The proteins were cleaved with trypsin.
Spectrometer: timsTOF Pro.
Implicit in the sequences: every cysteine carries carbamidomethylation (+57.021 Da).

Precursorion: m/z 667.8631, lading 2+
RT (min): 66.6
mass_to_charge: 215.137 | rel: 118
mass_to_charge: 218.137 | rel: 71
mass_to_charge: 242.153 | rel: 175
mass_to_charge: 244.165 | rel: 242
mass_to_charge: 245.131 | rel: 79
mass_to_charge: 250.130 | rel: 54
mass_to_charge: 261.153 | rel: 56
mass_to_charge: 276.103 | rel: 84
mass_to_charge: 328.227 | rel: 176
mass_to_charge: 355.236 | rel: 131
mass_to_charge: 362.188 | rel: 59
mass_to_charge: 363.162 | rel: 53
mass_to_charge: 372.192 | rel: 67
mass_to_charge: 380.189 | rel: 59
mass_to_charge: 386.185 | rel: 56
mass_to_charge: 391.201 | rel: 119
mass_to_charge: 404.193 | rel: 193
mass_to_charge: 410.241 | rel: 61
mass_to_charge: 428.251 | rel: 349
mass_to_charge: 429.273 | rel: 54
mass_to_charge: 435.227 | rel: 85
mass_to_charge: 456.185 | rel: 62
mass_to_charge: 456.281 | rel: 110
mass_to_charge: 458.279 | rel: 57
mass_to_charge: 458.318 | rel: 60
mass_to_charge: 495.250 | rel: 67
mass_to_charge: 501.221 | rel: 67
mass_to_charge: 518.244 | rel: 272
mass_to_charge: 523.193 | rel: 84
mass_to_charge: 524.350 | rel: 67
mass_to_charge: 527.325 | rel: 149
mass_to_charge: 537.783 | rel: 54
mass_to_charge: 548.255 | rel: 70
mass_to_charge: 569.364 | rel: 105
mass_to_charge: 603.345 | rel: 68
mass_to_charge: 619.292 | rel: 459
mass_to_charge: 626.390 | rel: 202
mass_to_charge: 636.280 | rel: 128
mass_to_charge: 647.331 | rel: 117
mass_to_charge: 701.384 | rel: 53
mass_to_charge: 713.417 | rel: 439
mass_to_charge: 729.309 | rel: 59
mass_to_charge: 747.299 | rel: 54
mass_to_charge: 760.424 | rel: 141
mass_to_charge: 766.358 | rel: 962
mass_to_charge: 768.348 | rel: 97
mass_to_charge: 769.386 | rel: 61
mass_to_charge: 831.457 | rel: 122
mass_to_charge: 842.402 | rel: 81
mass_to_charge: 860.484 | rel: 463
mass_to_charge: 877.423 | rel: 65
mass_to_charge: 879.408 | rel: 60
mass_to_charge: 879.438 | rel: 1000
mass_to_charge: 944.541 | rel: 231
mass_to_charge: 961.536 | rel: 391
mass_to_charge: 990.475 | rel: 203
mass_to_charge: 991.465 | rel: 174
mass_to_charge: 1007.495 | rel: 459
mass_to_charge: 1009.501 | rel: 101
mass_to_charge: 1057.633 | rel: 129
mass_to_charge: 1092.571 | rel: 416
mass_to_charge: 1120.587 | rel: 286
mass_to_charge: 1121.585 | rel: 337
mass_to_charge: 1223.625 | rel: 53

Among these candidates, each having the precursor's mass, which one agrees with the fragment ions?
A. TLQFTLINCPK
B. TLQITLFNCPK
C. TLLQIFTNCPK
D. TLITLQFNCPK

Answer: C (TLLQIFTNCPK). Compare the matched b and y ions: 5 for A, 7 for B, 12 for C and 8 for D.

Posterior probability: 0.99
Identified fragments:
  879.438 y7
  766.358 y6
  1007.495 y8
  619.292 y5
  1121.585 y9+i
  1120.587 y9
  518.244 y4
  244.165 y2
  990.475 y8-NH3
  404.193 y3
  328.227 b3
  355.236 internal LLQ
  215.137 b2
  456.281 b4
  569.364 b5
  523.193 internal FTNC
  495.250 y8-H2O²⁺
  501.221 y4-NH3
  386.185 y3-H2O
Looks chimeric with: IMMTFSVVPSPK [z=2] - b2 245.131, y4 428.251, y6 626.390, y7 713.417, y8 860.484, y9 961.536, y10 1092.571